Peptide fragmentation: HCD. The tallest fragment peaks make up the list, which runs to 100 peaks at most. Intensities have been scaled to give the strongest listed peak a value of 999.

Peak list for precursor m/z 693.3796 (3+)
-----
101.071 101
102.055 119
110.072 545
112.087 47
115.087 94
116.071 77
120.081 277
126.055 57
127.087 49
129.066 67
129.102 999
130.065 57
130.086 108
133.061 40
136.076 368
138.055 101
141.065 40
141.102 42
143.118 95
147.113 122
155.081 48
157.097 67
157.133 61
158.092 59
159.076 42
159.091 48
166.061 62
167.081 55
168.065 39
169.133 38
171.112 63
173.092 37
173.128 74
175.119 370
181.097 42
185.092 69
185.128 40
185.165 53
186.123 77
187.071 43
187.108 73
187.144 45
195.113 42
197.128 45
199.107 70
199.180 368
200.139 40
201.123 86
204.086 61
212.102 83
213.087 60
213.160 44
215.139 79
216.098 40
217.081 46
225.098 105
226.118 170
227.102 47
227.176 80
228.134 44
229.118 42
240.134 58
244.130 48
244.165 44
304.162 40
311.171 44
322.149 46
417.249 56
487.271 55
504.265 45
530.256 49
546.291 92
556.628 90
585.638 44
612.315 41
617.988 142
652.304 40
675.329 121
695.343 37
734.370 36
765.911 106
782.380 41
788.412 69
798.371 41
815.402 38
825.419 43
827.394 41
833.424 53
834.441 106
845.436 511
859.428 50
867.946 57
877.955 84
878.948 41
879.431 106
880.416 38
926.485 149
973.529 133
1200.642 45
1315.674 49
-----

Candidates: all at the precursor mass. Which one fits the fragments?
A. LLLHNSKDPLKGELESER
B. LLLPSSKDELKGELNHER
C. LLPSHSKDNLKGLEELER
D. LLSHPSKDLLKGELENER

The answer is C, LLPSHSKDNLKGLEELER.

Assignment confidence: 99%
Ions assigned: {"175.12": "y1", "304.16": "y2", "417.25": "y3", "546.29": "y4", "675.33": "y5", "788.41": "y6", "845.44": "y7", "973.53": "y8", "487.27": "y8²⁺", "1200.64": "y10", "1315.67": "y11", "765.91": "y13²⁺", "834.44": "y14²⁺", "877.96": "y15²⁺", "585.64": "y15³⁺", "926.49": "y16²⁺", "617.99": "y16³⁺", "227.18": "b2", "158.09": "y1-NH3", "825.42": "y14-H2O²⁺", "199.18": "a2", "322.15": "PSH internal", "652.30": "PSHSKD internal", "102.06": "E immonium", "110.07": "H immonium", "112.09": "R-NH3 immonium"}